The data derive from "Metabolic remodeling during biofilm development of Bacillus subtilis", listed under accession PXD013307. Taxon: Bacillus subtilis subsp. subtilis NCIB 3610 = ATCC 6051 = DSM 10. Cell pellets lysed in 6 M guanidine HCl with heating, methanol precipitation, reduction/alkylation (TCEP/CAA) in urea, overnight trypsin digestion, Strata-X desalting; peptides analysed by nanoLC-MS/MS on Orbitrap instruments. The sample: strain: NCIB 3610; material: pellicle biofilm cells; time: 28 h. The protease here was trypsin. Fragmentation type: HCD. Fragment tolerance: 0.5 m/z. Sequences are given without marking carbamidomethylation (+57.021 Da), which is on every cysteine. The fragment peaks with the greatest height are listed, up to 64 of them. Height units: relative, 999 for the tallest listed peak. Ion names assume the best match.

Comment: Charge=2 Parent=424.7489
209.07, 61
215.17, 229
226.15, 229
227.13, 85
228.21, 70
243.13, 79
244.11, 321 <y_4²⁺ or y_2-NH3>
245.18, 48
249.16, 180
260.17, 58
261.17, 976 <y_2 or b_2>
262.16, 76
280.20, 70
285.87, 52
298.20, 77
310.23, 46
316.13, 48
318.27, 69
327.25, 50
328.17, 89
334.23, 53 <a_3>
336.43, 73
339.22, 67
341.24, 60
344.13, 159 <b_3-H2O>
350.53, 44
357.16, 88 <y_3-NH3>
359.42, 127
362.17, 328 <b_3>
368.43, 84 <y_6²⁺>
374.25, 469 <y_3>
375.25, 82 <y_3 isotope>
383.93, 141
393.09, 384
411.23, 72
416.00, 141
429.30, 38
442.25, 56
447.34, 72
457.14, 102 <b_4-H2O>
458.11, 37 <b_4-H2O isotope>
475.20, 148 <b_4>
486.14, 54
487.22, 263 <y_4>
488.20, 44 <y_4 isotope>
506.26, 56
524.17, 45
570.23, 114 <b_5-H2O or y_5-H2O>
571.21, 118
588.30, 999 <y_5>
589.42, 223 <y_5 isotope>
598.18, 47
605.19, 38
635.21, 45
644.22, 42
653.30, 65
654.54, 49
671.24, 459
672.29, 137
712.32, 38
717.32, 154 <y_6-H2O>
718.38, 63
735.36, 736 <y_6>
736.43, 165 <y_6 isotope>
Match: IM(ox)TLLNK
Assignment confidence: secure, 99%
Mods: oxidation on M2
Error: -0.6 ppm
Matched intensity: 57%
Backbone bonds with an ion: 4 of 6
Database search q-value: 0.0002
Taxon: Bacillus subtilis
Order not fixed by the main ion series: L5-K7